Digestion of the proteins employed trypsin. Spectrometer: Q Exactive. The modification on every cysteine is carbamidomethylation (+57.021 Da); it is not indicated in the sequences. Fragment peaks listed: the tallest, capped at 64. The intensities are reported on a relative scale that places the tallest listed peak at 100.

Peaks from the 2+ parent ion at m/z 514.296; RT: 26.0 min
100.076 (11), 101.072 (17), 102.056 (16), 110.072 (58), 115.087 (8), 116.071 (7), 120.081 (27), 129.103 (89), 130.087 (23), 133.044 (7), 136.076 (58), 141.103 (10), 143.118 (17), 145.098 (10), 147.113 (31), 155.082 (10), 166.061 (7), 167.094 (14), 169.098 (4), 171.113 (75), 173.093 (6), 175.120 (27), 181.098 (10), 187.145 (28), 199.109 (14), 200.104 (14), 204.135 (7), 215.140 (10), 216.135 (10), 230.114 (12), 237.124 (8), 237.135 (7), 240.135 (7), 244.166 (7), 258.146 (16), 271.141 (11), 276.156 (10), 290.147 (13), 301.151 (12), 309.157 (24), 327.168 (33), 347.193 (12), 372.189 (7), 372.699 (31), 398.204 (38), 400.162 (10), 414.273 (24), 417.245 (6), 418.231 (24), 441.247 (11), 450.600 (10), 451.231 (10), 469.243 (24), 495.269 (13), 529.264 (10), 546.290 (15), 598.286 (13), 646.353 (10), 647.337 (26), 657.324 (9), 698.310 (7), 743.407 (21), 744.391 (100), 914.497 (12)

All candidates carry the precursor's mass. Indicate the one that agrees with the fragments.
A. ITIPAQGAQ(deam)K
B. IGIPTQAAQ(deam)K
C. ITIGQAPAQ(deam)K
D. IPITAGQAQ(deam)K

The answer is B, IGIPTQAAQ(deam)K.

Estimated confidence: almost certain, 99%
Fragment annotation: y1 = 147.113, y2 = 276.156, y3 = 347.193, y4 = 418.231, y5 = 546.290, y6 = 647.337, y7 = 744.391, y7++ = 372.699, y9 = 914.497, b2 = 171.113, y1-H2O = 129.103, y1-NH3 = 130.087, y2-H2O = 258.146, y5-NH3 = 529.264, a2 = 143.118, internal QAA = 271.141, internal TQA = 301.151, internal PTQ-H2O = 309.157, internal PTQ = 327.168, internal TQAA = 372.189, internal PTQA = 398.204, internal PTQAA = 469.243, internal PTQAAQ(deam) = 598.286, Q immonium = 101.072